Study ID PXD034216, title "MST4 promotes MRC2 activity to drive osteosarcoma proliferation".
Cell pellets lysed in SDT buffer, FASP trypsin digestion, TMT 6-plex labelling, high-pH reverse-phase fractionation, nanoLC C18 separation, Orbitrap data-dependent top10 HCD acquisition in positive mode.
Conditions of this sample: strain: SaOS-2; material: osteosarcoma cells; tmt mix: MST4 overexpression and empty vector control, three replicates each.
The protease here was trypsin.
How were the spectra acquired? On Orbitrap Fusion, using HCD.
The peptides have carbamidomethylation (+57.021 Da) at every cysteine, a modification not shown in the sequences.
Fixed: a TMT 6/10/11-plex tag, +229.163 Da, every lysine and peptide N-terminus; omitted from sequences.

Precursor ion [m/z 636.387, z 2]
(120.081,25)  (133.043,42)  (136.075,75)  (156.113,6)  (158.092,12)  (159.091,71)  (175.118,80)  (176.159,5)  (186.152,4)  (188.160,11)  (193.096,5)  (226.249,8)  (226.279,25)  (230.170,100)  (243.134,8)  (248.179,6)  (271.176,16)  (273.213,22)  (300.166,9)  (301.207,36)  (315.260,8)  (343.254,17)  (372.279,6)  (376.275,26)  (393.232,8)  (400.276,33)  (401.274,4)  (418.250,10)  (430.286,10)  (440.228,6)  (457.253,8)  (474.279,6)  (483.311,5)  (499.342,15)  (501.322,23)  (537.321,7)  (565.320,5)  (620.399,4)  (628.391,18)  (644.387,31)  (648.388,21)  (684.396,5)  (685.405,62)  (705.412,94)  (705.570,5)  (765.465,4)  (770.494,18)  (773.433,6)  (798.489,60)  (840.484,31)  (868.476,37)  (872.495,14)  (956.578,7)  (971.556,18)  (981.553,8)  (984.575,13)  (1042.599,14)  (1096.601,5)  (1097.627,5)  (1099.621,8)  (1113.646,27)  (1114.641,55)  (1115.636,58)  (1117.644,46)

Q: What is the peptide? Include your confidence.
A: AVVEGLWLR
Estimated probability: 99%

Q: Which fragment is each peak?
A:
- y1, 175.118
- y3, 474.279
- y5, 644.387
- y6, 773.433
- y7, 872.495
- y8, 971.556
- b1, 301.207
- b2, 400.276
- b3, 499.342
- b4, 628.391
- b5, 685.405
- b6, 798.489
- b7, 984.575
- y1-NH3, 158.092
- y2-NH3, 271.176
- y3-NH3, 457.253
- a1, 273.213
- a2, 372.279
- a6, 770.494
- a7, 956.578
- W immonium, 159.091
- tag ion, 230.170

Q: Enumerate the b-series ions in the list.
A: b1, b2, b3, b4, b5, b6 and b7.

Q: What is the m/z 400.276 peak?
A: For m/z 400.276, the assignment is b2: the first 2 residues (AV), charge 1+.

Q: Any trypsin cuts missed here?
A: No site was missed.